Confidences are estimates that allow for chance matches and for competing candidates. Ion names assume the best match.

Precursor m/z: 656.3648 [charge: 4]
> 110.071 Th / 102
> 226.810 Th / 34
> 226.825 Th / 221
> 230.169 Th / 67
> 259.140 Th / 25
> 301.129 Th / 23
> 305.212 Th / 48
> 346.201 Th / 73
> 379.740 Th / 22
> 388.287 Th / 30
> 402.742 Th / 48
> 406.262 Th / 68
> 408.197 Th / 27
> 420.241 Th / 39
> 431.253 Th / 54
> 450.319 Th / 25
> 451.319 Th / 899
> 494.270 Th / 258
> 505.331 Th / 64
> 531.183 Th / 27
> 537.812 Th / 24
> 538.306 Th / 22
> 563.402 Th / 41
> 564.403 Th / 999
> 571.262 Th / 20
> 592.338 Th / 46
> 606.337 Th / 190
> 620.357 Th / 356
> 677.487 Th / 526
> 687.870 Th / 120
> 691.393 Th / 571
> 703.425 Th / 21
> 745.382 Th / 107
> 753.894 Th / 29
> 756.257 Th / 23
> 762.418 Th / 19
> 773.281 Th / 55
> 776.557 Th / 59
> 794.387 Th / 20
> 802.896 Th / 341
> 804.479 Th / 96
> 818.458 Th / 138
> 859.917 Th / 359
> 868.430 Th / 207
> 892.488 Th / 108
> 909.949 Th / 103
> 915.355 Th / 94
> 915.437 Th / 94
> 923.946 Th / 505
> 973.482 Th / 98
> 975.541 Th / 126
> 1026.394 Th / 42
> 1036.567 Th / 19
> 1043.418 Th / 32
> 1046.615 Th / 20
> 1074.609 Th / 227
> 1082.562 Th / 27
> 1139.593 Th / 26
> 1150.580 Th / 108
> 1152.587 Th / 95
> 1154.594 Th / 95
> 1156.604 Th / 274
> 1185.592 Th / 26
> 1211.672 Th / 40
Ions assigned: 451.319 = y1; 564.403 = y2; 677.487 = y3; 776.557 = y4; 406.262 = b1; 505.331 = b2; 620.357 = b3; 691.393 = b4; 804.479 = b5; 975.541 = b7; 1074.609 = b8; 1211.672 = b9; 606.337 = b9 2+; 687.870 = b10 2+; 745.382 = b11 2+; 802.896 = b12 2+; 859.917 = b13 2+; 923.946 = b14 2+; 973.482 = b15 2+; 794.387 = b12-NH3 2+; 915.437 = b14-NH3 2+; 1046.615 = a8; 301.129 = int HY; 408.197 = int GNVH; 531.183 = int HYDD; 110.071 = H immonium; 305.212 = whole tag
Best hit: [TMTpro]-TVDALGNVHYDDNQVILK[TMTpro]
Chance of being right: 99%
PTMs: a TMTpro tag on the N-terminus and a TMTpro tag on K18 | Elemental formula: C104[13C]14H190N26[15N]4O36 | Calculated mass: 2621.4310 Da | Error: -0.3 ppm | Matched intensity: 70% | Bonds covered: 16 of 17 | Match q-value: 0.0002 | Neutral mass: 2621.430 Da | Order taken from the database: G6-N7
Another precursor seems to contribute: [TMTpro]-DAIVDAFTR, charge 2, m/z 656.37; its peaks: 494.270 = y4; 818.458 = b5; 892.488 = y8; 1036.567 = b7

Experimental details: The peptides result from digestion with trypsin. Spectra from Orbitrap Fusion Lumos.